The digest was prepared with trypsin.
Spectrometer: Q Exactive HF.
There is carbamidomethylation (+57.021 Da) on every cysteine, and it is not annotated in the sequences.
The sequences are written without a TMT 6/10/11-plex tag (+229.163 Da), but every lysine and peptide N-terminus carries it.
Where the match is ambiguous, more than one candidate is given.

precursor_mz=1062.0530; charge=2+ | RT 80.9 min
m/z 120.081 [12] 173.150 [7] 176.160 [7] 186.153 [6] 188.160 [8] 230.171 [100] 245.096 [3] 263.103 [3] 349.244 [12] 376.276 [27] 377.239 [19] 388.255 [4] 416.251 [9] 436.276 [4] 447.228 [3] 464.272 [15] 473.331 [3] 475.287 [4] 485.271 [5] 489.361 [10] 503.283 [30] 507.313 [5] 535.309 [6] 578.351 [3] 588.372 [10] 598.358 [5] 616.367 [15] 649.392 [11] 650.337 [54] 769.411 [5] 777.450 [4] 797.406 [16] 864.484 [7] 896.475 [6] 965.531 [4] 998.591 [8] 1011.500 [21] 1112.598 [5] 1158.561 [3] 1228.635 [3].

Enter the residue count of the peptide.
14 amino acid residues.

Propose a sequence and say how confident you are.
FSADFVDFTSQCLK, probability 99%

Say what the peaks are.
y1 376.276, y2 489.361, y3 649.392, y4 777.450, y5 864.484, y6 965.531, y7 1112.598, b1 377.239, b2 464.272, b3 535.309, b4 650.337, b5 797.406, b6 896.475, b7 1011.500, b8 1158.561, a1 349.244, a2 436.276, a3 507.313, a5 769.411, int DF 263.103, F immonium 120.081, cleaved tag 230.171

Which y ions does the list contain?
y1, y2, y3, y4, y5, y6 and y7.

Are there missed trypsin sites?
No missed sites.

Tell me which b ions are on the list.
b1, b2, b3, b4, b5, b6, b7 and b8.